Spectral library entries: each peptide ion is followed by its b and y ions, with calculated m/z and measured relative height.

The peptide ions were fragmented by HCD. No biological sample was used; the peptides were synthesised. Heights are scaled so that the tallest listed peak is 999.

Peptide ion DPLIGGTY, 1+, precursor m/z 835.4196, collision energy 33
182.081[30] y1
213.087[200] b2
283.129[40] y2
326.171[999] b3
340.150[10] y3
397.172[10] y4
439.255[140] b4
496.277[90] b5
510.256[50] y5
553.298[60] b6
654.346[30] b7
720.393[10] y7

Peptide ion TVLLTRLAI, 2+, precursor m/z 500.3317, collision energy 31
132.102[40] y1
201.123[500] b2
203.139[30] y2
314.207[110] b3
342.724[20] b6^2
400.274[20] y7^2
472.324[30] y4
573.372[310] y5
684.440[30] b6
686.456[390] y6
797.524[30] b7
799.540[999] y7
868.561[30] b8

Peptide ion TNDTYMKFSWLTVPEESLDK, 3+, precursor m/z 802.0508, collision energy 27
147.113[20] y1
216.098[70] b2
331.125[40] b3
409.201[250] y7^2
432.173[30] b4
458.735[30] y8^2
462.256[30] y4
591.298[30] y5
595.236[20] b5
637.779[20] b10^2
694.321[40] b11^2
720.341[40] y6
726.276[20] b6
744.845[30] b12^2
794.379[10] b13^2
817.394[999] y7
839.938[10] y14^2
854.371[10] b7
905.458[20] y15^2
916.462[120] y8
986.990[20] y16^2
1001.440[30] b8
1017.510[270] y9
1037.514[20] y17^2
1088.472[50] b9
1095.027[50] y18^2
1130.594[50] y10
1274.551[50] b10
1387.635[20] b11
1488.683[10] b12

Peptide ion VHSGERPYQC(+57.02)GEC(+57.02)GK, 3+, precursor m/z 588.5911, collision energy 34
147.113[100] y1
204.134[170] y2
237.135[549] b2
324.167[30] b3
364.165[220] y3
493.208[30] y4
510.231[10] b5
549.721[10] y9^2
550.229[200] y5
627.771[40] y10^2
636.283[10] b11^2
692.293[30] y11^2
700.804[20] b12^2
710.260[80] y6
720.803[210] y12^2
764.319[999] y13^2
809.330[10] b14^2
832.849[40] y14^2
838.318[20] y7
1098.434[50] y9

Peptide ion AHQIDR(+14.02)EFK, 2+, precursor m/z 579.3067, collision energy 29
147.113[60] y1
209.103[889] b2
294.181[120] y2
337.162[270] b3
432.720[70] b7^2
475.259[50] y7^2
506.254[110] b8^2
543.788[490] y8^2
565.273[60] b5
593.341[110] y4
708.367[120] y5
821.452[470] y6
864.432[160] b7
949.510[999] y7
1011.501[70] b8

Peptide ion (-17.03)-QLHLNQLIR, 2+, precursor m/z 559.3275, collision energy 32
175.119[270] y1
225.123[20] b2
288.203[150] y2
362.182[999] b3
401.287[160] y3
447.269[719] y7^2
475.266[190] b4
529.346[230] y4
589.309[140] b5
643.389[849] y5
717.368[150] b6
756.473[569] y6
830.452[90] b7
893.532[40] y7
943.536[50] b8

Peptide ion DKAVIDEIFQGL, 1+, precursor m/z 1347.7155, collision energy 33
132.102[30] y1
189.123[10] y2
244.129[240] b2
315.166[380] b3
317.182[150] y3
414.235[739] b4
464.250[140] y4
527.319[729] b5
577.334[40] y5
642.346[519] b6
706.377[20] y6
771.388[999] b7
884.472[869] b8
934.488[40] y8
1031.541[340] b9
1159.599[260] b10
1216.621[70] b11
1232.688[20] y11

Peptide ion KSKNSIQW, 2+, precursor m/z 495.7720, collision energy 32
205.097[999] y1
216.134[140] b2
273.156[20] b5^2
329.698[140] b6^2
333.156[290] y2
344.229[150] b3
393.727[140] b7^2
446.240[10] y3
458.272[70] b4
545.304[200] b5
658.388[649] b6
775.410[80] y6
786.447[769] b7
862.442[240] y7

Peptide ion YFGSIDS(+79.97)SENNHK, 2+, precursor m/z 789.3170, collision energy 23
147.113[60] y1
284.172[50] y2
311.139[350] b2
368.160[160] b3
398.215[60] y3
455.193[170] b4
512.258[80] y4
562.224[150] y9^2
568.277[130] b5
605.740[140] y10^2
634.251[999] y11^2
683.304[280] b6
707.785[310] y12^2
895.331[260] y7
1010.357[500] y8
1123.442[180] y9
1267.495[430] y11

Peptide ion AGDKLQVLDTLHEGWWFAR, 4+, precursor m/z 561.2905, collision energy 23
129.066[70] b2
197.116[10] y3^2
246.156[40] y2
290.156[40] y4^2
307.169[150] b6^2
356.703[140] b7^2
393.224[210] y3
413.245[70] b8^2
470.759[30] b9^2
485.272[40] b5
510.921[70] y12^3
543.944[20] y13^3
544.757[80] y8^2
555.286[10] b15^3
579.304[100] y4
601.299[60] y9^2
613.330[380] b6
651.823[210] y10^2
667.023[30] y16^3
705.365[260] y17^3
709.336[999] y11^2
712.399[509] b7
724.373[669] y18^3
739.386[50] b14^2
765.383[10] y5
765.878[589] y12^2
815.412[160] y13^2
822.405[60] y6
825.483[10] b8
832.426[100] b15^2
879.442[10] y14^2
925.465[30] b16^2
951.447[60] y7
1088.506[30] y8

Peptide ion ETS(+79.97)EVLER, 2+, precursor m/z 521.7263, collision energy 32
175.119[270] y1
231.098[40] b2
258.661[10] y4^2
304.162[340] y2
417.246[999] y3
516.314[629] y4
645.357[160] y5
812.355[90] y6

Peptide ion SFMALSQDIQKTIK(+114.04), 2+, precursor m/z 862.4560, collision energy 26
235.108[190] b2
261.156[999] y1
366.148[290] b3
374.240[260] y2
437.185[430] b4
475.287[130] y3
550.269[200] b5
587.825[20] y9^2
603.382[200] y4
625.316[20] b11^2
637.301[60] b6
644.367[40] y10^2
675.840[30] b12^2
679.886[80] y11^2
731.441[170] y5
745.406[120] y12^2
765.360[30] b7
818.940[20] y13^2
880.387[120] b8
959.552[240] y7
993.471[80] b9
1087.611[160] y8
1174.643[619] y9
1249.625[40] b11
1287.727[170] y10
1350.672[140] b12
1358.764[100] y11
1463.756[310] b13
1489.804[30] y12